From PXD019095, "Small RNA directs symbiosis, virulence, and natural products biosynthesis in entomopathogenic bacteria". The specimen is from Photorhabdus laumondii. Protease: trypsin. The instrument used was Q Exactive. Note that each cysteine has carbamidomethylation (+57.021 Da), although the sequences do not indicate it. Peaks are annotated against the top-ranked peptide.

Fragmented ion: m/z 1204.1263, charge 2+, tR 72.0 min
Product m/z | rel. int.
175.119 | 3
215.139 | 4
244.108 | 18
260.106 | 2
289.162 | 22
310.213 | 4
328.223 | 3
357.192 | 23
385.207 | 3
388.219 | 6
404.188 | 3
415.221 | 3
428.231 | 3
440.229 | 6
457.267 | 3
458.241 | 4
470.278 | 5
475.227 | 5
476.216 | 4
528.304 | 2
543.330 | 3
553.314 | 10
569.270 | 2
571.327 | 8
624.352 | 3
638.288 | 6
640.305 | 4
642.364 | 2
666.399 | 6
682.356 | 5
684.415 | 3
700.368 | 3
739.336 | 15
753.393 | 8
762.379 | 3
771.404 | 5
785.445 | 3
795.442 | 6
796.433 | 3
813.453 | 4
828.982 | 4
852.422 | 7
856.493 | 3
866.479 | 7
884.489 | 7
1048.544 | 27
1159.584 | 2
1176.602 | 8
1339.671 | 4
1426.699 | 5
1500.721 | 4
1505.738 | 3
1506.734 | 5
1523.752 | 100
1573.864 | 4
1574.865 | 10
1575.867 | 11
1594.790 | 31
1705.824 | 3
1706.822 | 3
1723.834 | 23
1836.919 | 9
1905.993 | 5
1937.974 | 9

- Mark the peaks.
  y1+ +R = 175.119; y2+ +N = 289.162; y3+ +D = 404.188; y4+ +A = 475.227; y5+ +Y = 638.288; y6+ +T = 739.336; y7+ +I = 852.422; y9+ +PV = 1048.544; y10+ +Q = 1176.602; y11+ +Y = 1339.671; y12+ +S = 1426.699; y13+ +P = 1523.752; y13++ = 762.379; y14+ +A = 1594.790; y15+ +E = 1723.834; y16+ +L = 1836.919; y17+ +T = 1937.974; b2+ +GW = 244.108; b3+ +L = 357.192; b4+ +L = 470.278; b5+ +T = 571.327; b6+ +L = 684.415; b7+ +E = 813.453; b8+ +A = 884.489; y10-NH3+ = 1159.584; y13-H2O+ = 1505.738; y13-NH3+ = 1506.734; y15-H2O+ = 1705.824; b5-H2O+ = 553.314; b6-H2O+ = 666.399; b7-H2O+ = 795.442; b8-H2O+ = 866.479; a5+ = 543.330; a8+ = 856.493; int. LT = 215.139; int. PVI = 310.213; int. LLT = 328.223; int. TLEA = 415.221; int. LTLE = 457.267; int. PSYQ = 476.216; b7-H2O+ 13C = 796.433; y15-H2O+ 13C = 1706.822

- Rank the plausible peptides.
  GWLLTLEAPSYQPVITYADNR
Certainty: 90%